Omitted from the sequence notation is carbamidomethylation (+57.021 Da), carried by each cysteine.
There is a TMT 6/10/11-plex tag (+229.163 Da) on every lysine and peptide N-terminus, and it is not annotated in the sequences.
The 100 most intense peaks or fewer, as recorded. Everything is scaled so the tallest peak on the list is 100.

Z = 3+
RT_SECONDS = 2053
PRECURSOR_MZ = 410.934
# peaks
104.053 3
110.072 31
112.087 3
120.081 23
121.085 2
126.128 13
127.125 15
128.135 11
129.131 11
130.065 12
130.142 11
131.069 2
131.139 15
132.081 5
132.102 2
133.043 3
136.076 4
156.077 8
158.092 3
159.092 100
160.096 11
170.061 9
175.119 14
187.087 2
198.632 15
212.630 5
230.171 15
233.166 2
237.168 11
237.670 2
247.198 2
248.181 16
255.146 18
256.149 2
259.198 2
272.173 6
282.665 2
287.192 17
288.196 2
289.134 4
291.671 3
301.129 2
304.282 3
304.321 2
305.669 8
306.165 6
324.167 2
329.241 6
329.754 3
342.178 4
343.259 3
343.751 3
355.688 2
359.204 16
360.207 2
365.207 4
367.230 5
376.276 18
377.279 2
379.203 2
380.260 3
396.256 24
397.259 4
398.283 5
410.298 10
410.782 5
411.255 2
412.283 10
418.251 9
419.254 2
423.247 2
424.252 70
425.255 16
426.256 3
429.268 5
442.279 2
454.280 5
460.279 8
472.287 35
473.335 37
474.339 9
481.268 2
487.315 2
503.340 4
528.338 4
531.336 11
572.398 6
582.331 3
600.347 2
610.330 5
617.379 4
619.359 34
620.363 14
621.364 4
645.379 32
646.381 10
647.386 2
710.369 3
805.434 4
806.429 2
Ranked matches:
1. TSINIPK | 98%
Mods: only the fixed ones
Chemical formula: C50[13C]8H101N11[15N]2O15
Share of listed intensity explained: 21%
Bonds covered: 5 of 6
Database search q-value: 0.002
Protein: Activating signal cointegrator 1 complex subunit 1 (Ascc1, G3V619)
Residues: 176-182
Organism: Rattus norvegicus
Residues whose order the peaks leave open: T1-S2
Fragment assignments:
y(1)	376.276
y(2)++	237.168
b(2)	418.251
b(3)	531.336
b(4)	645.379
y(6)-NH3++	442.279
a(3)	503.340
a(4)	617.379
tag ion	230.171
reporter	126.128
reporter	127.125
reporter	128.135
reporter	129.131
reporter	130.142
reporter	131.139
y(2)++ isotope	237.670
y(1) isotope	377.279
b(2) isotope	419.254
b(4) isotope	646.381
b(4) 2nd isotope	647.386
Likely interfering peptide: GHWFLSPR (3+), giving y(1) 175.119, y(2) 272.173, y(3) 359.204, b(2) 424.252, y(4) 472.287, b(3) 610.330, y(5) 619.359, y(6) 805.434

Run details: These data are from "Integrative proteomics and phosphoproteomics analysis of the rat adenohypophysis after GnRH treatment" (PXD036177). Sample species: Rattus norvegicus. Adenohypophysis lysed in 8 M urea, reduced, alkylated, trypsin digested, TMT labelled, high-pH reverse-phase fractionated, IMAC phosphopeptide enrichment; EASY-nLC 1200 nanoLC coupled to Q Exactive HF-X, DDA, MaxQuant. Sample conditions: material: adenohypophysis; multiplexed conditions: negative control and GnRH (gonadorelin) treated. Protease: trypsin. MS/MS fragmentation: HCD.